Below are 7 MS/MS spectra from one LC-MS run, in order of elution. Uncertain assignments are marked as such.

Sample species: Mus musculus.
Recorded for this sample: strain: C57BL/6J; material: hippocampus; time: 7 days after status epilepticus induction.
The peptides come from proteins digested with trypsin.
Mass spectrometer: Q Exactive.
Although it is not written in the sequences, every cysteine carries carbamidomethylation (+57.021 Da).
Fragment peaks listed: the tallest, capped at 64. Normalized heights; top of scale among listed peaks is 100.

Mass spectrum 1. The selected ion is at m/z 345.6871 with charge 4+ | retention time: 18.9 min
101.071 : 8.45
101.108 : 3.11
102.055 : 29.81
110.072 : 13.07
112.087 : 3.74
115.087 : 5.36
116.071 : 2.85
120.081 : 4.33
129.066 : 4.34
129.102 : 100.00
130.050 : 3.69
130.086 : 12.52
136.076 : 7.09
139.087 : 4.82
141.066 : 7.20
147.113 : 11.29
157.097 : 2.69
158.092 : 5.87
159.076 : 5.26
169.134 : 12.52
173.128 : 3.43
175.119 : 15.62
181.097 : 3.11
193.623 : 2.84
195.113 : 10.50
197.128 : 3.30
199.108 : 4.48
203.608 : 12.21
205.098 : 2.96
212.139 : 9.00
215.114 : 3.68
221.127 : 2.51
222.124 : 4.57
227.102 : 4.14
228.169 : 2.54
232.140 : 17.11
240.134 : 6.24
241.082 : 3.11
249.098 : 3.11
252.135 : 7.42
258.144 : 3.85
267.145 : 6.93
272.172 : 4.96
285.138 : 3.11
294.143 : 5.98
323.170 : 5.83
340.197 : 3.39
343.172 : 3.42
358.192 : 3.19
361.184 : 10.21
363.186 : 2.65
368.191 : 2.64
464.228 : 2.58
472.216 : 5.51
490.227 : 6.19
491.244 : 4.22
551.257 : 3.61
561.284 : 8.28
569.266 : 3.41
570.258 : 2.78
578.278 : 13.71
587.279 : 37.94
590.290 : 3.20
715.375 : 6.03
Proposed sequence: no confident match

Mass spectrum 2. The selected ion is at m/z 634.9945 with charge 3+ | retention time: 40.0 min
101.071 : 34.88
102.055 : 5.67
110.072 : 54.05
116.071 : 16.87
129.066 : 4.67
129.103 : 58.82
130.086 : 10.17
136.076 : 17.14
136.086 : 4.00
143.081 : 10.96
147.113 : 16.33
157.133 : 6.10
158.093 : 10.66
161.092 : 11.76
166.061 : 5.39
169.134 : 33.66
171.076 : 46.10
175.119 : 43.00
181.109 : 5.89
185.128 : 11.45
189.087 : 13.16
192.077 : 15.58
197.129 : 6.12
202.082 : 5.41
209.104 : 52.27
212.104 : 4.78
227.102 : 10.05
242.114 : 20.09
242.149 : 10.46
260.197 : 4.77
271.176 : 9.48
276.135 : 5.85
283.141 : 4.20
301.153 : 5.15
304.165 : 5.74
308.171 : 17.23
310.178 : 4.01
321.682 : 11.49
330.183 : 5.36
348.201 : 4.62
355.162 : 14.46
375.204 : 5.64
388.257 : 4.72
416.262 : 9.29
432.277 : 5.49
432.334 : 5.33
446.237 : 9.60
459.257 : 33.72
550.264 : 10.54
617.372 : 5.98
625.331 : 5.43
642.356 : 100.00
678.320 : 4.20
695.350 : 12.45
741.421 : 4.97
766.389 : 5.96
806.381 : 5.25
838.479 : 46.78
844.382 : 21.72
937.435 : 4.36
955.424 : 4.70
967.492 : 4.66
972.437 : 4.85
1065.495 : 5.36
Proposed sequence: STAPLHSDQQPVPEQLR (firm, 99%)
Fragment assignments:
642.36 → y5
110.07 → imm H
838.48 → y7
171.08 → b2-H2O
175.12 → y1
101.07 → imm Q
169.13 → internal PV-CO
242.11 → b3-H2O
355.16 → internal PEQ
189.09 → b2
161.09 → a2
321.68 → y5 2+
158.09 → y1-NH3
550.26 → internal PLHSD
242.15 → internal QL
227.10 → internal PE
271.18 → y2-NH3
416.26 → y3
197.13 → internal PV
304.17 → b6 2+
102.06 → imm E
625.33 → y5-NH3
1065.50 → b10
741.42 → y6
348.20 → internal PLH
937.44 → b9
678.32 → internal PLHSDQ

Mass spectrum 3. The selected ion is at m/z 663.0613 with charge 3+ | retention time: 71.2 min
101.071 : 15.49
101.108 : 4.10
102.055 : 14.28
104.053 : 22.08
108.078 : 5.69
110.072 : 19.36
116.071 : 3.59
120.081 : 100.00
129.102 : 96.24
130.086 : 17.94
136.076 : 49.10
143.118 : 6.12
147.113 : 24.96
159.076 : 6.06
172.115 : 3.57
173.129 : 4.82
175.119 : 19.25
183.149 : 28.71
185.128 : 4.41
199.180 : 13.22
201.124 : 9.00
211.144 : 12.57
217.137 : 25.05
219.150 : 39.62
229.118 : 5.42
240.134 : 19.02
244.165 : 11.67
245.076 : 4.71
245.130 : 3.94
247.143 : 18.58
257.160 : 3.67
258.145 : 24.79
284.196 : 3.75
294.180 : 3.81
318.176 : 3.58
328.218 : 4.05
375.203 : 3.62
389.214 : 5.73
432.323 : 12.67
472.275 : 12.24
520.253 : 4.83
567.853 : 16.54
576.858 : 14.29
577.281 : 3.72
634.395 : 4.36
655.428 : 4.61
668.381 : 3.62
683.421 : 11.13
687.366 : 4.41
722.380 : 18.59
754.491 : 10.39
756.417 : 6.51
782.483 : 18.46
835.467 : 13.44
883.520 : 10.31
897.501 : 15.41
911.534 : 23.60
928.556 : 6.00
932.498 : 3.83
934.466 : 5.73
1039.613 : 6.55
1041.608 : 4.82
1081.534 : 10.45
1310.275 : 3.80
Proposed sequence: SGLIRGVVEKLIGLYNQK (firm, 99%)
Fragment assignments:
129.10 → y1-H2O
136.08 → imm Y
147.11 → y1
258.15 → b3
911.53 → b9
240.13 → b3-H2O
722.38 → y6
782.48 → b8
130.09 → y1-NH3
567.85 → b11-H2O 2+
101.07 → imm Q
576.86 → b11 2+
102.06 → imm E
835.47 → y7
683.42 → b7
754.49 → a8
1039.61 → b10
389.21 → y3
655.43 → a7
101.11 → imm K
284.20 → internal GLI
257.16 → y2-H2O

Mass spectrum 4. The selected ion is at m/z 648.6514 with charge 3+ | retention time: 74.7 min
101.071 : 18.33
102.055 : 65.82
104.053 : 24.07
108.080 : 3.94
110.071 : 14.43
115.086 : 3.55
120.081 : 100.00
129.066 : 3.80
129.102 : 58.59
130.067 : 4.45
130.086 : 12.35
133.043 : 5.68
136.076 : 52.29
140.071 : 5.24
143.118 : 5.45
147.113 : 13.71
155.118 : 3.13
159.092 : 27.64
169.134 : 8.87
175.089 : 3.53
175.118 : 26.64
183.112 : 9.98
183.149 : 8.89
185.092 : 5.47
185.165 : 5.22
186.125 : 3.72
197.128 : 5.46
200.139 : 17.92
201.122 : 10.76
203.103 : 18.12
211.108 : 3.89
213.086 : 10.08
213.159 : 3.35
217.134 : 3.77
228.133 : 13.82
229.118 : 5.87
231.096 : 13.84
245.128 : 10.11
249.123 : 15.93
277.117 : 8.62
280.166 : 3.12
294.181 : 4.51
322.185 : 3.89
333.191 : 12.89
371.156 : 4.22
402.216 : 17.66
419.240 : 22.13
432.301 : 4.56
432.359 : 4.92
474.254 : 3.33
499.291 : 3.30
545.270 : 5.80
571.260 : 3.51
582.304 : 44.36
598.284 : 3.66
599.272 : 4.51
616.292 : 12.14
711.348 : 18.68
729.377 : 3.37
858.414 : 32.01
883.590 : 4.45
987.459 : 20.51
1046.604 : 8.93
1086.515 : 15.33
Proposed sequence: TESALNIEVEFEYPFR (firm, 99%)
Fragment assignments:
120.08 → imm F
102.06 → imm E
136.08 → imm Y
582.30 → y4
858.41 → b8
175.12 → y1
419.24 → y3
987.46 → y7
711.35 → y5
203.10 → a2
200.14 → internal LN-CO
402.22 → y3-NH3
249.12 → internal EF-CO
1086.52 → b10
231.10 → b2
228.13 → internal LN
616.29 → b6
201.12 → internal EV-CO
245.13 → internal PF
213.09 → b2-H2O
277.12 → internal EF
229.12 → internal EV
599.27 → b6-NH3
371.16 → b4-H2O
211.11 → internal EV-H2O
322.19 → y2
217.13 → internal PF-CO
598.28 → b6-H2O
729.38 → b7

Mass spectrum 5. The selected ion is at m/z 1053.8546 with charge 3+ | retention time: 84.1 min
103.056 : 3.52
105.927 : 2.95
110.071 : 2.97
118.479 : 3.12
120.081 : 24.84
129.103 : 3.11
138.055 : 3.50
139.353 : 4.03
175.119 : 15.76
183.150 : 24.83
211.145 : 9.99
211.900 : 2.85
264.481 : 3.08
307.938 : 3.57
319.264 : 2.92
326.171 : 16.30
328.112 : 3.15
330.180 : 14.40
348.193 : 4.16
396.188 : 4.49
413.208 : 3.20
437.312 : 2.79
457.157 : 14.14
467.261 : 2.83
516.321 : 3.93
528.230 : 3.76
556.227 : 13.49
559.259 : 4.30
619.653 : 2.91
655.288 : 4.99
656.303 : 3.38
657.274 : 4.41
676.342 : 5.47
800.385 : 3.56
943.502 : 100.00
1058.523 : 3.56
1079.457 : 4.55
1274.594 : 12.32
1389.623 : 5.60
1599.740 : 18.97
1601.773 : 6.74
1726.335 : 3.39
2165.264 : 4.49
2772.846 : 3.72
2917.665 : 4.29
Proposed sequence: VTFFQPDDEVVGILPLDSEDPGLCEVIR (good, 90%)
Fragment assignments:
943.50 → y8
120.08 → imm F
183.15 → internal LP-CO
1599.74 → y14
326.17 → internal PLD
175.12 → y1
330.18 → b3-H2O
457.16 → internal PDDE
1274.59 → y11
211.15 → internal LP
1389.62 → y12
676.34 → y5
655.29 → internal PDDEVV
1079.46 → b9
396.19 → internal TFF
657.27 → internal PLDSED
348.19 → b3
516.32 → y4
800.39 → y14 2+
1058.52 → y9
656.30 → internal PGLCEV
328.11 → internal PDD
437.31 → internal ILPL

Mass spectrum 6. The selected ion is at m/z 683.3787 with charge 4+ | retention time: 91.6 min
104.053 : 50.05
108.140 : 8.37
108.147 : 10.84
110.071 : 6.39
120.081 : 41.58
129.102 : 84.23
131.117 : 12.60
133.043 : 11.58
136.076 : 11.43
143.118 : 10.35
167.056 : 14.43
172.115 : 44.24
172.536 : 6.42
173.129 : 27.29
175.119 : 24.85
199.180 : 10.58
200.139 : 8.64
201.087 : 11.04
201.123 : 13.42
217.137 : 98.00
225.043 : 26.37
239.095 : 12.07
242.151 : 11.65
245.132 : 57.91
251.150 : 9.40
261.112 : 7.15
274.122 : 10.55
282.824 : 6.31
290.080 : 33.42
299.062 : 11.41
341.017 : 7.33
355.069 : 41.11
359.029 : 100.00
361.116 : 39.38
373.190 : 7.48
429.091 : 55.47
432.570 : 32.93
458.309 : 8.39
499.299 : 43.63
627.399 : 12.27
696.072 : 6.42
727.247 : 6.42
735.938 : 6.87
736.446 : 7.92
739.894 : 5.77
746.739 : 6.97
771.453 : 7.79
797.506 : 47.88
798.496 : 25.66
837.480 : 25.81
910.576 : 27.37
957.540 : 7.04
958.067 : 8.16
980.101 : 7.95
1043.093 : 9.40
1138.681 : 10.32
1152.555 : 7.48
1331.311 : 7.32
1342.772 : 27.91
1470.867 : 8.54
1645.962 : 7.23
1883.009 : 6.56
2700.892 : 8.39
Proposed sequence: MLLCEAVAAVMAKGFDILGIKPVQR (good, 90%)
Fragment assignments:
217.14 → a2
245.13 → b2
104.05 → imm M
797.51 → y7
499.30 → y4
120.08 → imm F
361.12 → internal CEA
1342.77 → y12
910.58 → y8
175.12 → y1
627.40 → y5
133.04 → imm C(cam)
1138.68 → y10
1470.87 → y13
736.45 → y13 2+ isotope
771.45 → y14 2+
373.19 → internal AAVM
957.54 → y18 2+
735.94 → y13 2+

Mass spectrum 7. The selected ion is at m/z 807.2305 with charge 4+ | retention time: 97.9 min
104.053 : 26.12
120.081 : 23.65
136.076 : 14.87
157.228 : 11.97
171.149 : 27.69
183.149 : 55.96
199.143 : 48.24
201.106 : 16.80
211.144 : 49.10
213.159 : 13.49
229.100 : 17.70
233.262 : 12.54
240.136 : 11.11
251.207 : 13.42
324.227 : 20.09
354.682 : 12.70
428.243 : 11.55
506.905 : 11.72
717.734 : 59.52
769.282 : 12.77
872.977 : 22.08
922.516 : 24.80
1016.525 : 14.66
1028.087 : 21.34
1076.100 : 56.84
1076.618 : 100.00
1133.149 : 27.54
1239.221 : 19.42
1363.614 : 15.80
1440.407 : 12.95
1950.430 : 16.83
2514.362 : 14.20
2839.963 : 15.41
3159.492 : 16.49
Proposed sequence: VVLPMPILVLPPIVMSMLEKTALLQARPR (tentative, 60%)
Fragment assignments:
717.73 → y19 3+
1076.10 → y19 2+
199.14 → b2
171.15 → a2
104.05 → imm M
922.52 → y16 2+
872.98 → y15 2+
324.23 → internal PIL